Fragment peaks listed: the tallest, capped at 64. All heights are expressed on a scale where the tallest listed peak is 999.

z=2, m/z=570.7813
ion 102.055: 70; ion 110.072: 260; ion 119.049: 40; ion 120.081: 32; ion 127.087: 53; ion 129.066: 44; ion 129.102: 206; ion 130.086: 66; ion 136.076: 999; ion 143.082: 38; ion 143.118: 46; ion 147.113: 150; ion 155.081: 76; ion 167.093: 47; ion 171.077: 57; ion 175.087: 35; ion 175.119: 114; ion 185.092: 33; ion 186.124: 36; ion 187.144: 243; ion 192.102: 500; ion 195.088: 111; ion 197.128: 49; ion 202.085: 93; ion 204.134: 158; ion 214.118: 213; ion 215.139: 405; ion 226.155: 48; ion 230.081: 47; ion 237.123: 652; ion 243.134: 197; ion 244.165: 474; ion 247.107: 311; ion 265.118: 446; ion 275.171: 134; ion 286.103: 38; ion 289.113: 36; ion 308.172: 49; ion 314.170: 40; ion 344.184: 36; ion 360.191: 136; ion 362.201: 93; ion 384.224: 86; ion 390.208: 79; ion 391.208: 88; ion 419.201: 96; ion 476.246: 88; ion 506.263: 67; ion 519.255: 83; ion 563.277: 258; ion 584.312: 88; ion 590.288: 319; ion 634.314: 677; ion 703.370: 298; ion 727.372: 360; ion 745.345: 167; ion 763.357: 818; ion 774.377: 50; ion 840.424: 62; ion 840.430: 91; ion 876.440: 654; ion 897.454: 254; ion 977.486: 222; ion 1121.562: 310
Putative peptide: YTIEASNSAGK
ID confidence: 0.99
Elemental formula: C48H77N13O19
Calculated monoisotopic mass: 1139.5459 Da
Explained intensity: 61%
Bonds covered: 10 of 10
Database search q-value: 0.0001
Protein's organism: Danio rerio
Neutral mass: 1139.548 Da
Peak identities:
mz,ion
147.113,y1
204.134,y2
275.171,y3
362.201,y4
476.246,y5
563.277,y6
634.314,y7
763.357,y8
876.440,y9
977.486,y10
265.118,b2
129.102,y1-H2O
130.086,y1-NH3
186.124,y2-H2O
745.345,y8-H2O
247.107,b2-H2O
360.191,b3-H2O
237.123,a2
129.066,internal-AG
187.144,internal-TI-CO
197.128,internal-TI-H2O
215.139,internal-TI
243.134,internal-IE
289.113,internal-SNS
314.170,internal-IEA
344.184,internal-TIE
102.055,imm. E
136.076,imm. Y

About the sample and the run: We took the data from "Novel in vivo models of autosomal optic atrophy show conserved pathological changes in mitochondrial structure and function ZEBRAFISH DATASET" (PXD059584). Sample: Danio rerio. Experimental condition: material: larval heads. Peptides were generated by digestion with trypsin. Measured on Q Exactive. The software merged each recognised isotope cluster into one peak at charge 1.